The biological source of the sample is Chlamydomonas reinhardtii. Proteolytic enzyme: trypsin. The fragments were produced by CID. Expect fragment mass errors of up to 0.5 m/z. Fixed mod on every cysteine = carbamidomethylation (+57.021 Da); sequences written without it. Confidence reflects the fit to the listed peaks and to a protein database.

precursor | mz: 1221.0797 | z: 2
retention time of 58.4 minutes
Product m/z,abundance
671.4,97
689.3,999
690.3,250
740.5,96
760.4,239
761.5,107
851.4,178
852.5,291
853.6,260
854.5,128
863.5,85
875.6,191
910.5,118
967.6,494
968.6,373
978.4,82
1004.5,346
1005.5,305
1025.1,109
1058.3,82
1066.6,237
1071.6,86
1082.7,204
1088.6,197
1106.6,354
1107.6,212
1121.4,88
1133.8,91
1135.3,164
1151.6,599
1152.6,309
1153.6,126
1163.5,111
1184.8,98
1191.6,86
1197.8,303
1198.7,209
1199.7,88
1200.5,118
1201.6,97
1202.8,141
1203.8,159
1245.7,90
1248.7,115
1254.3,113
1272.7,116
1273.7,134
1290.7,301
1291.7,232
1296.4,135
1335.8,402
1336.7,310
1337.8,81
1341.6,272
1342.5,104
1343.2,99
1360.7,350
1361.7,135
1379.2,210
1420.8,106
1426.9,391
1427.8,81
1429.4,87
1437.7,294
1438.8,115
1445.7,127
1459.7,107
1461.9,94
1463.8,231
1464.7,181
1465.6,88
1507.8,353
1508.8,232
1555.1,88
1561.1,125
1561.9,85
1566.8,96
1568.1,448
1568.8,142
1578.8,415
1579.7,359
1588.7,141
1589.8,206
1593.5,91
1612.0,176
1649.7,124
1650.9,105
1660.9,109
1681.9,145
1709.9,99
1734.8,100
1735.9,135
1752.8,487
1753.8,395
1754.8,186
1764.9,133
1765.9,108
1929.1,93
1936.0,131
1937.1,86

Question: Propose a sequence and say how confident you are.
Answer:
1) DLITAYDADGALAFEDAPGTWTK: almost certain

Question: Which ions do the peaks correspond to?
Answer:
| m/z | ion |
|---|---|
| 689.3 | y6+ |
| 760.4 | y7+ |
| 875.6 | y8+ |
| 1004.5 | y9+ |
| 1151.6 | y10+ |
| 1335.8 | y12+ |
| 1463.8 | y14+ |
| 1578.8 | y15+ |
| 1649.7 | y16+ |
| 1764.9 | y17+ |
| 863.5 | b8+ |
| 978.4 | b9+ |
| 1106.6 | b11+ |
| 1290.7 | b13+ |
| 1437.7 | b14+ |
| 1566.8 | b15+ |
| 1681.9 | b16+ |
| 1752.8 | b17+ |
| 671.4 | y6-H2O+ |
| 1088.6 | b11-H2O+ |
| 1272.7 | b13-H2O+ |
| 1734.8 | b17-H2O+ |
| 1191.6 | a12+ |
| 690.3 | y6+ 13C |
| 761.5 | y7+ 13C |
| 1107.6 | b11+ 13C |
| 1152.6 | y10+ 13C |
| 1291.7 | b13+ 13C |
| 1336.7 | y12+ 13C |
| 1438.8 | b14+ 13C |
| 1464.7 | y14+ 13C |
| 1579.7 | y15+ 13C |
| 1650.9 | y16+ 13C |
| 1753.8 | b17+ 13C |
| 1765.9 | y17+ 13C |

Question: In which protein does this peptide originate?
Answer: Zygote-specific Zys3 like protein (EZY9, A2PZC0), residues 144 to 166.

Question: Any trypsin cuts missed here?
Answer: No, none.

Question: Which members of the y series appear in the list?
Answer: y6, y7, y8, y9, y10, y12, y14, y15, y16 and y17.